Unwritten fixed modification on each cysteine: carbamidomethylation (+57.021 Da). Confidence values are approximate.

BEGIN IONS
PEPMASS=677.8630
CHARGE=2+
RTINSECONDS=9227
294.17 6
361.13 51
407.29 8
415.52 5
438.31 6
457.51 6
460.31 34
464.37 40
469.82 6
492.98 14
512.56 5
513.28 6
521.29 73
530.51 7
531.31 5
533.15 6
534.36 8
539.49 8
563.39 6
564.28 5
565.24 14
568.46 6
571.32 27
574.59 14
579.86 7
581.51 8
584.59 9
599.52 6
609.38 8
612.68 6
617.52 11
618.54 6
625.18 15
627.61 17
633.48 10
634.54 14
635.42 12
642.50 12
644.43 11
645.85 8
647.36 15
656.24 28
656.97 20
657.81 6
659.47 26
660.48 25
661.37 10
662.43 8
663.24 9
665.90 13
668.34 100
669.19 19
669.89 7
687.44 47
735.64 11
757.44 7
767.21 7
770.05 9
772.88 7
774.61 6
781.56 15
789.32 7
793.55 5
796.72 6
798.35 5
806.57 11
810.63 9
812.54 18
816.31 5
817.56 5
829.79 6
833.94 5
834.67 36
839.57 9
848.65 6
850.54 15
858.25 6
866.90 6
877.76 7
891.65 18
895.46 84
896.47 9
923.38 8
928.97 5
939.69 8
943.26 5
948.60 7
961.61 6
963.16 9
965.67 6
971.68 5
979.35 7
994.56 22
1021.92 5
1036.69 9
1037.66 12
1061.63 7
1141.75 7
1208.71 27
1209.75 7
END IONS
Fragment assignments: 294.17 y2; 407.29 y3; 464.37 y4; 521.29 y5; 668.34 y6; 781.56 y7; 895.46 y8; 994.56 y9; 1141.75 y10; 571.32 y10^2+; 361.13 b3; 460.31 b4; 574.59 b5; 687.44 b6; 834.67 b7; 891.65 b8; 948.60 b9; 1061.63 b10; 1208.71 b11; 817.56 b7-17; 896.47 y8 M+1; 1209.75 b11 M+1
Top hit: (+43.01)-GIFVNIFGGIM(+15.99)K, 90%
Modified residues: carbamylation on the N-terminus and oxidation on M11
Molecular formula: C63H99N15O16S
Backbone bonds with an ion: 10 of 11
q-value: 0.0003
From protein: Succinate--CoA ligase [ADP-forming] subunit beta (sucC, P80886)
Position in protein: 313-324
Protein's organism: Bacillus subtilis
Order taken from the database: G1-I2

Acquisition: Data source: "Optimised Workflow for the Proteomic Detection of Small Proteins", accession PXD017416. The sample is from Bacillus subtilis subsp. subtilis str. 168. Experimental condition: strain: 168 trp+; material: cells; extract: Lys-C digest; method: LTQ Orbitrap Elite, CID. Ions fragmented via CID. Fragment masses are of low resolution, good to about 0.5 m/z.